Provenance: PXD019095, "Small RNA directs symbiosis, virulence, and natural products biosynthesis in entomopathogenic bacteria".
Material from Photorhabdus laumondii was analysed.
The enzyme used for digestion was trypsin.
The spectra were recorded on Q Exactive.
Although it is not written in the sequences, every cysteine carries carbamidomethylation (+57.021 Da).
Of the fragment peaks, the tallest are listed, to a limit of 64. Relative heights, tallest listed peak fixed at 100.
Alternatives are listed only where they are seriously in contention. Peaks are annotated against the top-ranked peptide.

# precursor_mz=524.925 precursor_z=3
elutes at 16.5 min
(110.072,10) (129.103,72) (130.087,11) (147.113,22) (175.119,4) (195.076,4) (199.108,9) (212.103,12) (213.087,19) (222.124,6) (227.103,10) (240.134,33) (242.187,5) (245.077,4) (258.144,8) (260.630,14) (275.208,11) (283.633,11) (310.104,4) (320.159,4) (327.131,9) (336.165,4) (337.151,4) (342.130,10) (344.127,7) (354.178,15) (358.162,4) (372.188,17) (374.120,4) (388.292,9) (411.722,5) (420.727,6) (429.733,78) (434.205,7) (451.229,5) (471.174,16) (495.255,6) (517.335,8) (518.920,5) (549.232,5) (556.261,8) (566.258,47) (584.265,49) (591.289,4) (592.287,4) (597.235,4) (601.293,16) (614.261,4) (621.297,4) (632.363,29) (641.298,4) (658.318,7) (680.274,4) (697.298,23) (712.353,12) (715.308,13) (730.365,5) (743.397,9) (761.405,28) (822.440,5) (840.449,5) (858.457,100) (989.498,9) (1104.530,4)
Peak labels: y1 +K at 147.113 | y2 +K at 275.208 | y3 +L at 388.292 | y4 +E at 517.335 | y5 +D at 632.363 | y6 +E at 761.405 | y7 +P at 858.457 | y7++ at 429.733 | y8 +M at 989.498 | y8++ at 495.255 | y9 +D at 1104.530 | y10++ +P at 601.293 | y11++ +N at 658.318 | b2 +EK at 258.144 | b3 +N at 372.188 | b5 +PD at 584.265 | b6 +M at 715.308 | y1-H2O at 129.103 | y1-NH3 at 130.087 | y6-H2O at 743.397 | y7-H2O at 840.449 | y7-H2O++ at 420.727 | y10-H2O++ at 592.287 | b2-H2O at 240.134 | b3-H2O at 354.178 | b4-H2O at 451.229 | b5-H2O at 566.258 | b5-H2O++ at 283.633 | b6-H2O at 697.298 | parent-H2O+++ at 518.920 | internal PE-CO at 199.108 | internal NP at 212.103 | internal PD at 213.087 | internal PE at 227.103 | internal LK at 242.187 | internal ED at 245.077 | internal NPD at 327.131 | internal PED at 342.130 | internal PDM at 344.127 | internal DEL at 358.162 | internal EDE at 374.120 | internal PEDE at 471.174 | internal PEDELK at 712.353
Best match: EKNPDMPEDELKK, 99%
Molecular formula: C66H109N17O25S
Theoretical neutral mass: 1571.7501 Da
Share of listed intensity explained: 87%
Organism: Photorhabdus laumondii
Order not fixed by the main ion series: E1-K2